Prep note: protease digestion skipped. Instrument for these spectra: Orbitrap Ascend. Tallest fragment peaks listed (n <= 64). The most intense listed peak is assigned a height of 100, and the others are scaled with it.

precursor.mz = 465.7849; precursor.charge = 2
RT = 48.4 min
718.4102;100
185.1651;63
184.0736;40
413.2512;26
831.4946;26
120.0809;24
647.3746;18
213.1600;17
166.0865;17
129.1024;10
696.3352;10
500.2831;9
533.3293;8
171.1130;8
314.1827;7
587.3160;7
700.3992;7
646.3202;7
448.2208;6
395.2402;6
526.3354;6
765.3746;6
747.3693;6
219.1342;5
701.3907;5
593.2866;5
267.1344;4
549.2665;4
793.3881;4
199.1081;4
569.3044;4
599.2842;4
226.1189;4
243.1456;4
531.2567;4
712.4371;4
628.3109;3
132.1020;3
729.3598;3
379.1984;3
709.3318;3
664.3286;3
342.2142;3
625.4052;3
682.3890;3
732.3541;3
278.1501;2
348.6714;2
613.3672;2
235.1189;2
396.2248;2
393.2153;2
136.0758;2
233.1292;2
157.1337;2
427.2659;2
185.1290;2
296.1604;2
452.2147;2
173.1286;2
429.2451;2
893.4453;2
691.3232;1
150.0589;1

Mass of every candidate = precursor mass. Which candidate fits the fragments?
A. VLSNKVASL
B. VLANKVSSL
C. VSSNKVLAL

Answer: B (VLANKVSSL).

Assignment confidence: very high
Fragment annotation:
132.1020 y1
157.1337 int. LA-CO
185.1290 int. LA
185.1651 a2
213.1600 b2
219.1342 y2
243.1456 int. NK
314.1827 int. ANK
342.2142 int. NKV
413.2512 int. ANKV
427.2659 int. LANK
429.2451 int. NKVS
526.3354 b5
533.3293 y5
625.4052 b6
647.3746 y6
700.3992 y7-H2O
701.3907 y7-NH3
712.4371 b7
718.4102 y7
831.4946 y8
Likely also present: TPPPPSSTF (2+), giving y1 166.0865, b2 199.1081, y2 267.1344, b3 296.1604, b4 393.2153, b7 664.3286, y7 732.3541, b8 765.3746